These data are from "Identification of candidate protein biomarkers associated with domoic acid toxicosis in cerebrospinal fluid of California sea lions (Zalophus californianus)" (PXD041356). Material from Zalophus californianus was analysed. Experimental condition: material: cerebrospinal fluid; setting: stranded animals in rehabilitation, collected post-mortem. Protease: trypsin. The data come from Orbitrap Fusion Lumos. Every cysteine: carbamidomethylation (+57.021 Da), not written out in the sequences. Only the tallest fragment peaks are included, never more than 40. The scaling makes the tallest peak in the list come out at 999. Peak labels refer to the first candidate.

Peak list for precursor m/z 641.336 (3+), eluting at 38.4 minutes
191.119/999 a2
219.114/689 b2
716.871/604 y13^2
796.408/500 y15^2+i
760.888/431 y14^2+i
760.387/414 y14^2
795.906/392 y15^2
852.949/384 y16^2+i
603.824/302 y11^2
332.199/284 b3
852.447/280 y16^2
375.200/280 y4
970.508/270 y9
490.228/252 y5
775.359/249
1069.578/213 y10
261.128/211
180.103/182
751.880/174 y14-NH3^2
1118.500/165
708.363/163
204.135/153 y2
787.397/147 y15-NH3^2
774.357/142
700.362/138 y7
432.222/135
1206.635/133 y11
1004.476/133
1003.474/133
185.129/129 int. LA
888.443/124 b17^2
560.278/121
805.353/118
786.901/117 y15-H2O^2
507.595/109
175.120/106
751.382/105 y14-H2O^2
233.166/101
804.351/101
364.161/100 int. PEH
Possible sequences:
#1 AFLASPEHVNRPIN[Deamidated]GNGK (confidence 85%)
#2 AFLASPEHVNRPINGN[Deamidated]GK (confidence 10%)
PTMs: deamidation on N14; Monoisotopic mass: 1920.9806 Da; Bonds covered: 12 of 17; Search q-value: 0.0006; From protein: Glutathione S-transferase (LOC113914398, A0A6J2C040); Species: Zalophus californianus; Measured neutral mass: 1920.986 Da; Residues whose order the peaks leave open: A1-F2, P6-E7, N10-R11, P12-I13, G15-N16